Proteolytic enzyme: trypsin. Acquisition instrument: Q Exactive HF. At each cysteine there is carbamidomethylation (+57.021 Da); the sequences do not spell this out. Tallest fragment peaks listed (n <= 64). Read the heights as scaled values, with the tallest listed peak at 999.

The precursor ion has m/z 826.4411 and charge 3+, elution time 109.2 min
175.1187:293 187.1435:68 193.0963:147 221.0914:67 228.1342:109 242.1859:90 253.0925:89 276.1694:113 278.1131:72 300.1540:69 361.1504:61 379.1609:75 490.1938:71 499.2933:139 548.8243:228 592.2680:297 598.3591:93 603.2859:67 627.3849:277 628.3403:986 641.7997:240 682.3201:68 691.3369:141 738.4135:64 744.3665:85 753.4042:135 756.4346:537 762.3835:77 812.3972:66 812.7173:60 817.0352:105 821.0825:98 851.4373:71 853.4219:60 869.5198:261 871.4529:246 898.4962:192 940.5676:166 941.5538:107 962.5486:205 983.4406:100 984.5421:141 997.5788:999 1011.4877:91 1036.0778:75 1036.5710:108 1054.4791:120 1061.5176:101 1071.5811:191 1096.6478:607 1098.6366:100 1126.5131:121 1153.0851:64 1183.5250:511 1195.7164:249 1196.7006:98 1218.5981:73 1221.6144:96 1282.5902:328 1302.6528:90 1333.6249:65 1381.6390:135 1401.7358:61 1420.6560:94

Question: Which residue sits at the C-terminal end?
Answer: Arginine (R).

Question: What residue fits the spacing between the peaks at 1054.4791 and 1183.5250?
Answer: The two peaks differ by 129.0459; this matches glutamate (E), residue mass 129.0426.

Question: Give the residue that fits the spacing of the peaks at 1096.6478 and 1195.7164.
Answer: The interval measures 99.0686 and matches valine (V), residue mass 99.0684.

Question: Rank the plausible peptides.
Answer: GYGEFKSDVAEVVVGALKPIQDR, 99%

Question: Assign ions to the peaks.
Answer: 175.1187 [y1], 628.3403 [y5], 756.4346 [y6], 869.5198 [y7], 940.5676 [y8], 997.5788 [y9], 499.2933 [y9^2], 1096.6478 [y10], 548.8243 [y10^2], 1195.7164 [y11], 598.3591 [y11^2], 898.4962 [y17^2], 962.5486 [y18^2], 1036.0778 [y19^2], 221.0914 [b2], 278.1131 [b3], 682.3201 [b6], 983.4406 [b9], 1054.4791 [b10], 1183.5250 [b11], 592.2680 [b11^2], 1282.5902 [b12], 641.7997 [b12^2], 691.3369 [b13^2], 193.0963 [a2], 228.1342 [int VGA], 242.1859 [int LK], 276.1694 [int FK], 300.1540 [int VAE], 1036.5710 [y19^2 13C]

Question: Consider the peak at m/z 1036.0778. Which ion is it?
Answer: For m/z 1036.0778, the assignment is y19^2: the last 19 residues (FKSDVAEVVVGALKPIQDR), charge 2+.